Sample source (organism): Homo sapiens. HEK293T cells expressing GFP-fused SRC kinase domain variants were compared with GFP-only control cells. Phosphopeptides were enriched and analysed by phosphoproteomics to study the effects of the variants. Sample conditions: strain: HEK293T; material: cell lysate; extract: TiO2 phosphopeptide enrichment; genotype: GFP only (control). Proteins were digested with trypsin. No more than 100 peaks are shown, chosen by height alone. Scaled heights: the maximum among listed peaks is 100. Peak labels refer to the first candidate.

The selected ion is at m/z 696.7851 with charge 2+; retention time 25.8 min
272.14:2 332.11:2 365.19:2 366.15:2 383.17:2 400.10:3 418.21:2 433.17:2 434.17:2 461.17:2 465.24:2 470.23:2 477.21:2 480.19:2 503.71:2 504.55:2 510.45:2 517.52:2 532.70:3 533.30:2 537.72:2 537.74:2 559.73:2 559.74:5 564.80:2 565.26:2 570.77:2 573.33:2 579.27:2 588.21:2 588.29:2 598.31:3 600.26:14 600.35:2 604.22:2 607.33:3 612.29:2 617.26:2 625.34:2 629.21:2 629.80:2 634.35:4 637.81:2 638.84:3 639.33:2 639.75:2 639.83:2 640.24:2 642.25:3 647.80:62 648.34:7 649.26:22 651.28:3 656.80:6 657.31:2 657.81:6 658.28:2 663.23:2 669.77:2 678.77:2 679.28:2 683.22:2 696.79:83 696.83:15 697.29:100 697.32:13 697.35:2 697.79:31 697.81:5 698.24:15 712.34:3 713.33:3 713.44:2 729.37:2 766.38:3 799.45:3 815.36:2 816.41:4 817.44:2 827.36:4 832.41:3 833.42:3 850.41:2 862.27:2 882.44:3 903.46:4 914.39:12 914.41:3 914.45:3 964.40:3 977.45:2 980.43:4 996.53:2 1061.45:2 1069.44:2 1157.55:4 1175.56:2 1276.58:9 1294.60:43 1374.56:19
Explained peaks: 712.34 is y6; 827.36 is y7 +D; 914.39 is y8 +S; 1061.45 is y9 +F; 332.11 is b3 +ESD; 480.19 is y4-H2O; 729.37 is y7-H3PO4; 365.19 is y7-H3PO4++; 816.41 is y8-H3PO4; 461.17 is b4-H2O; 663.23 is b6-H2O; 964.40 is b9-H3PO4; 647.80 is prec-H3PO4++
Sequence: ESDFSDTLS(ph)PSK, 0.70; ESDFSDTLSPS(ph)K, 0.15
The site of the modification is ambiguous.
Measured neutral mass: 1391.556 Da